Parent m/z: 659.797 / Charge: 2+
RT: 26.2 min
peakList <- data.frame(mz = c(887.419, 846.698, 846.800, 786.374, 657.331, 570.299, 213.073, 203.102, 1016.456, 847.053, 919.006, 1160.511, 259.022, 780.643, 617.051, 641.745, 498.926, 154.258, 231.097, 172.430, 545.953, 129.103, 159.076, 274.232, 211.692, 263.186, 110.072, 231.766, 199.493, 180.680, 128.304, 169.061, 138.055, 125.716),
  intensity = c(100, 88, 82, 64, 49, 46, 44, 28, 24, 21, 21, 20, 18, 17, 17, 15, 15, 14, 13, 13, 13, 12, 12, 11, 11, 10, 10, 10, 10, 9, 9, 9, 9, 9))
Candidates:
1. GTGSETESPRNPS: 0.99
Calculated mass: 1317.5797 Da; Species: Homo sapiens
Marked peaks: b2 159.08 | y2 203.10 | int ET 231.10 | y5 570.30 | y6 657.33 | y7 786.37 | y8 887.42 | y9 1016.46 | y11 1160.51

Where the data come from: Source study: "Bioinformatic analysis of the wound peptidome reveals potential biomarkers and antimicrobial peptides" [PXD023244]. The sample was obtained from Homo sapiens. The sample: material: wound fluid; method: Q Exactive HF-X, label free, data-dependent acquisition. These peptides were analyzed without prior protease digestion.